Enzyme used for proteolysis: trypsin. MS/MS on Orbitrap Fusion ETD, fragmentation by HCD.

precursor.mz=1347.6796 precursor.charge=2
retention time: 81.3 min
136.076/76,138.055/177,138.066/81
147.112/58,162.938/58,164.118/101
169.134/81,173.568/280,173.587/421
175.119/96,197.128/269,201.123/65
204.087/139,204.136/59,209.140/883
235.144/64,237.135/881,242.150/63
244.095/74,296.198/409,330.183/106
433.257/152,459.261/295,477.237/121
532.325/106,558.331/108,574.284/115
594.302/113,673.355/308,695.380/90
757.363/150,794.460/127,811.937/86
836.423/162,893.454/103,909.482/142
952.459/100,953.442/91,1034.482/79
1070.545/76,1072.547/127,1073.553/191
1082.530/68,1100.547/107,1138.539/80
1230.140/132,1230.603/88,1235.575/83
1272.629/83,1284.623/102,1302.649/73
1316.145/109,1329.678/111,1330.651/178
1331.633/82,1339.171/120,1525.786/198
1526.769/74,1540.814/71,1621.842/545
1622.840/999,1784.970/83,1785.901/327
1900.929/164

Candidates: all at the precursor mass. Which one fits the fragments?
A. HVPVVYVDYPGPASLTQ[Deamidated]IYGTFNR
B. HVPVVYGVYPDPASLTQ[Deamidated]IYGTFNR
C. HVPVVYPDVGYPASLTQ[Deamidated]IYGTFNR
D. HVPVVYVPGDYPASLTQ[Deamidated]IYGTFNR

Answer: A
Matching b and y ions: 16 for A, 8 for B, 8 for C and 10 for D.

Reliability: probable, 95%
Peak identities:
136.076 → immonium Y
169.134 → VP-CO internal
175.119 → y_1+
197.128 → VP internal
201.123 → SL internal
209.140 → a_2+
237.135 → b_2+
296.198 → VPV internal
433.257 → b_4+
459.261 → PVVY internal
477.237 → VYVD internal
532.325 → b_5+
558.331 → PVVYV internal
594.302 → y_5+
673.355 → PVVYVD internal
695.380 → b_6+
757.363 → y_6+
794.460 → b_7+
893.454 → y_16++
909.482 → b_8+
1070.545 → b_20-H2O++
1072.547 → b_9+
1082.530 → y_9-H2O+
1100.547 → y_9+
1339.171 → p-NH3++
1525.786 → y_14+
1622.840 → y_15+
1785.901 → y_16+
1900.929 → y_17+